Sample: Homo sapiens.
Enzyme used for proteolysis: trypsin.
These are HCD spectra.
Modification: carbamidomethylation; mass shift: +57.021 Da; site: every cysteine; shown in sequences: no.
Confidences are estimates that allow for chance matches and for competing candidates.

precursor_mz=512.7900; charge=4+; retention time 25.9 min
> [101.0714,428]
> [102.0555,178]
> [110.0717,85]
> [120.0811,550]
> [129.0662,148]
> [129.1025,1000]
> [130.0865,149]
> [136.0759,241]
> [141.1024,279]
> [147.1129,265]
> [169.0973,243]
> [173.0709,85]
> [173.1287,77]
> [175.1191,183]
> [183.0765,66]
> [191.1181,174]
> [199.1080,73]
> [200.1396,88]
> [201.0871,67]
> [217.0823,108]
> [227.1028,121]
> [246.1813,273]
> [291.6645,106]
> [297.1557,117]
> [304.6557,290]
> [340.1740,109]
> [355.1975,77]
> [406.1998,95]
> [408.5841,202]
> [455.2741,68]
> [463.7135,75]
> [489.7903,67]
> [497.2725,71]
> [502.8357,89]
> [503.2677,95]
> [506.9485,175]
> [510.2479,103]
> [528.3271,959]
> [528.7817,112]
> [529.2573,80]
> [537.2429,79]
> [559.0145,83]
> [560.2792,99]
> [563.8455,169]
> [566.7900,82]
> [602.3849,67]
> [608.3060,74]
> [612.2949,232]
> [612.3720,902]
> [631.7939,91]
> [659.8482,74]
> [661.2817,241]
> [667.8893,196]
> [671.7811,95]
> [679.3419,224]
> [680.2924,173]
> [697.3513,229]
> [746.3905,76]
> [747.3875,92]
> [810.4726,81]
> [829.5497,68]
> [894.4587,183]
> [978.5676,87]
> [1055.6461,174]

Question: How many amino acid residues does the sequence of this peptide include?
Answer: Length: 19 residues.

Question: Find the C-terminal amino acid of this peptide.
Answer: Lysine, K.

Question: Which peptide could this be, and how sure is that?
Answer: EAKEAPAQPAPEKVKVEVK
How sure: 0.99
Runners-up: none found

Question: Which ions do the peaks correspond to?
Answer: y1 = 147.1129; y2 = 246.1813; y5 = 602.3849; y7 = 829.5497; y9 = 1055.6461; y9++ = 528.3271; y10++ = 563.8455; y11++ = 612.3720; y11+++ = 408.5841; b2 = 201.0871; b5 = 529.2573; b7 = 697.3513; y1-H2O = 129.1025; y1-NH3 = 130.0865; y12-NH3++ = 667.8893; b2-H2O = 183.0765; b6-H2O = 608.3060; b6-H2O++ = 304.6557; b7-H2O = 679.3419; b7-H2O++ = 340.1740; a1 = 102.0555; internal AP-CO = 141.1024; internal AP = 169.0973; internal PE-CO = 199.1080; internal AK = 200.1396; internal PE = 227.1028; internal PAQ = 297.1557; internal PEK = 355.1975; Imm-Q = 101.0714

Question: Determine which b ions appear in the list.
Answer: b2, b5 and b7.